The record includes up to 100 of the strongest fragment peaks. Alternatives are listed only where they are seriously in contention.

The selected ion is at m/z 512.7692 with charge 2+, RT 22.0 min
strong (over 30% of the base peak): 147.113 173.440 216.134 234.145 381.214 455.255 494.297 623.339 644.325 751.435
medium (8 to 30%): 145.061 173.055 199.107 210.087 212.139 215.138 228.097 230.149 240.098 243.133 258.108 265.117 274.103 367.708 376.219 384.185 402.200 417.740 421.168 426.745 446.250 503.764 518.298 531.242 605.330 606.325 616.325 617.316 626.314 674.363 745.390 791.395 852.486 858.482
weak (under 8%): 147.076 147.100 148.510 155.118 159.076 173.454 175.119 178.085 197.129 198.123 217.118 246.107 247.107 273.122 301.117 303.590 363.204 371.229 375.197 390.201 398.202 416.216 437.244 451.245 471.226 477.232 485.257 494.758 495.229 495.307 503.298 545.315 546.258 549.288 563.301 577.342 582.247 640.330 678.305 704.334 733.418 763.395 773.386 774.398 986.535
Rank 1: DGTKELFSK
Posterior probability: 99%
PTMs: none
Formula: C45H73N11O16
Error: +0.2 ppm
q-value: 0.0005
Protein: Vitamin B12-dependent ribonucleotide reductase (CD630_12610, Q18BC3)
Position in protein: 8-16
Species: Clostridioides difficile
Neutral mass: 1023.524 Da
Interpreted peaks: a2 145.061, y1 147.113, internal GT 159.076, b2 173.055, internal TK-18 212.139, internal EL-28 215.138, y2-18 216.134, y2-17 217.118, internal TK 230.149, y2 234.145, internal EL 243.133, a3 246.107, b3 274.103, y3-18 363.204, y6-17^2 367.708, internal KEL 371.229, y6^2 376.219, y3 381.214, b4-18 384.185, internal ELF 390.201, b4 402.200, internal GTKE 416.216, y7-18^2 417.740, y7^2 426.745, y8-18^2 446.250, y8^2 455.255, internal ELFS 477.232, y4 494.297, p-18^2 503.764, internal KELF 518.298, b5 531.242, y5-18 605.330, a6 616.325, y5 623.339, b6-18 626.314, b6 644.325, y6-18 733.418, y6 751.435, a7 763.395, b7-18 773.386, b7 791.395, y7 852.486

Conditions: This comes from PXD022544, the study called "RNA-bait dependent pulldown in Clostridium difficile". Source species: Clostridioides difficile 630. Bait RNAs coupled to adaptor-biotin streptavidin Dynabeads M-270; lysate applied, washed, eluted with LDS sample buffer; LC-MS/MS on Orbitrap Fusion. The proteins underwent trypsin digestion. Data were collected with HCD fragmentation on Orbitrap Fusion.